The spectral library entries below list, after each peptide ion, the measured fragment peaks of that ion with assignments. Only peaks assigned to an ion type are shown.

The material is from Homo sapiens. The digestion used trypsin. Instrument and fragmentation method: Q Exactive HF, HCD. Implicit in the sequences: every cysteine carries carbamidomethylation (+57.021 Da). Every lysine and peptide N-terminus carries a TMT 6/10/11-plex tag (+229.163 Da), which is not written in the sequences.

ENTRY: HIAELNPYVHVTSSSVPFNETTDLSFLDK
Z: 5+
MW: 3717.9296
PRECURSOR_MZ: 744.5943
ProductMz	RA	assignment
110.072	45	immonium H
120.081	97	immonium F
136.076	8	immonium Y
169.134	7	internal VP-CO
197.129	8	internal VP
201.124	8	internal VT
209.140	10	internal VH-CO
217.134	23	internal PF-CO
230.170	86	intact tag
237.135	17	internal VH
244.093	12	internal NE
245.129	17	internal PF
340.700	19	b4^2+
359.171	22	internal PFN
367.229	27	b1
376.276	100	y1
454.264	27	b6^2+
480.313	17	b2
488.214	18	internal PFNE
491.303	79	y2
502.790	13	b7^2+
551.351	13	b3
584.322	12	b8^2+
604.387	54	y3
680.393	30	b4
702.385	36	b10^2+
751.455	28	y4
751.920	17	b11^2+
752.421	18	b11^2+ 13C
793.478	16	b5
802.443	10	b12^2+
838.488	31	y5
880.969	8	b14-NH3^2+
907.520	45	b6
923.987	15	b15-H2O^2+
951.572	7	y6
973.520	9	b16-H2O^2+
1167.639	16	b8
1266.706	30	b9
ID confidence: very high

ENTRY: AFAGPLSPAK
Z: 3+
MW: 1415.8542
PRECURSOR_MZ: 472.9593
ProductMz	RA	assignment
120.081	11	immonium F
141.102	7	internal PA-CO
169.097	4	internal PA
201.123	3	internal LS
230.170	55	intact tag
272.686	10	y3^2+
273.212	7	a1
301.207	17	b1
376.276	47	y1
420.280	7	a2
447.313	41	y2
448.276	25	b2
491.318	5	a3
519.313	25	b3
544.366	27	y3
548.340	5	a4
576.335	100	b4
631.397	9	y4
ID confidence: very high

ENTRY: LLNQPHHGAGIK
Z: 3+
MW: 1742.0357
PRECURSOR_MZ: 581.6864
ProductMz	RA	assignment
110.072	100	immonium H
167.093	4	internal HG-CO
195.088	13	internal HG
207.124	16	internal PH-CO
228.134	3	internal LN
230.170	73	intact tag
235.119	8	internal PH
266.124	3	internal HGA
275.125	3	internal HH
315.259	13	a1
343.254	27	b1
376.276	32	y1
406.253	7	y6^2+
456.338	19	b2
489.360	7	y2
546.382	18	y3
563.820	5	b8^2+
570.381	39	b3
617.419	16	y4
670.445	18	a4
674.440	55	y5
698.440	58	b4
795.492	3	b5
811.499	14	y6
904.557	9	a6
932.552	11	b6
ID confidence: very high

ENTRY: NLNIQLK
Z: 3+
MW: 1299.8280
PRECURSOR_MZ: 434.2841
ProductMz	RA	assignment
214.155	2	internal IQ-CO
228.134	2	internal LN
230.170	42	intact tag
242.150	3	internal IQ
316.218	11	a1
344.213	91	b1
359.250	2	y1-NH3
376.276	67	y1
429.302	24	a2
457.297	62	b2
489.360	59	y2
543.345	19	a3
554.314	4	b3-NH3
571.340	100	b3
599.410	3	y3-H2O
600.392	22	y3-NH3
617.419	10	y3
656.429	6	a4
684.425	8	b4
812.483	2	b5
ID confidence: very high

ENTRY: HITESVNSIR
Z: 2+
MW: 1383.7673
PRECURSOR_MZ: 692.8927
ProductMz	RA	assignment
110.072	18	immonium H
112.087	4	immonium R-NH3
158.093	10	y1-NH3
173.129	8	internal SI-CO
175.119	36	y1
201.123	4	internal SI
202.082	5	internal NS
230.170	100	intact tag
271.177	6	y2-NH3
288.203	6	y2
318.130	4	internal TES
339.234	22	a1
367.229	52	b1
375.235	5	y3
390.216	17	b5-H2O^2+
399.222	8	b5^2+
452.319	5	a2
472.252	9	y4-NH3
480.313	20	b2
581.362	6	b3
588.346	4	y5
675.378	23	y6
710.404	11	b4
769.439	4	a5
779.425	11	b5-H2O
797.436	16	b5
804.420	7	y7
868.509	4	a6
896.504	6	b6
905.468	27	y8
1010.548	8	b7
1018.553	33	y9
1079.569	4	b8-H2O
ID confidence: very high